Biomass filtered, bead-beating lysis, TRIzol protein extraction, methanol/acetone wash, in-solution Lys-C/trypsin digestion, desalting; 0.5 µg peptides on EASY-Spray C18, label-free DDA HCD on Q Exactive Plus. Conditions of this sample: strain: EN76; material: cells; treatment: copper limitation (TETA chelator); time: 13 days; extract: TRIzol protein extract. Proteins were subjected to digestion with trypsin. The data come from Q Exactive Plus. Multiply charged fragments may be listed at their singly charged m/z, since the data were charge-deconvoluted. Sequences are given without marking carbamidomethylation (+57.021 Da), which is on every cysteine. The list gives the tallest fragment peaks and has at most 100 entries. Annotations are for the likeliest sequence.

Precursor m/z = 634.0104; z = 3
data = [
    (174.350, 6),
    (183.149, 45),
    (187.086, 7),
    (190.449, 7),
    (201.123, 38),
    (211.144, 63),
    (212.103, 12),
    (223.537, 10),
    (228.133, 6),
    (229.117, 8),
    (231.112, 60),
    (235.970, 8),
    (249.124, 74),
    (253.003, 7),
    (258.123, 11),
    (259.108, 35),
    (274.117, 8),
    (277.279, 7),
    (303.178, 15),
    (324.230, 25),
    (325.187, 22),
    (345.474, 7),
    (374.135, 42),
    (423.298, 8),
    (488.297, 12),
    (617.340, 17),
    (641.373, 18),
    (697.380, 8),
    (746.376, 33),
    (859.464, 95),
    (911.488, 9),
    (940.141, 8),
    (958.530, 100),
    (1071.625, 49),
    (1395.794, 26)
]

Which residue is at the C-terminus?
R, that is, arginine.

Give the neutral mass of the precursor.
Using (m/z − 1.00728) × 3, the mass is 1899.009 Da.

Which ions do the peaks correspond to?
303.18 (y3), 488.30 (y5), 617.34 (y6), 746.38 (y7), 859.46 (y8), 958.53 (y9), 1071.63 (y10), 641.37 (y12²⁺), 1395.79 (y13), 259.11 (b2-H2O), 374.14 (b3-H2O), 249.12 (a2), 183.15 (internal PL-CO), 201.12 (internal DI-CO), 211.14 (internal PL), 212.10 (internal NP), 228.13 (internal IN), 229.12 (internal DI), 324.23 (internal PLL), 325.19 (internal INP), 423.30 (internal PLLV)

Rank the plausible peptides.
* EFDINPLLVLEEGKGAR (confidence 99%)

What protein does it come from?
Acetyl-CoA synthetase (ADP-forming) (NVIE_024650, A0A060HJJ1), residues 676 to 692.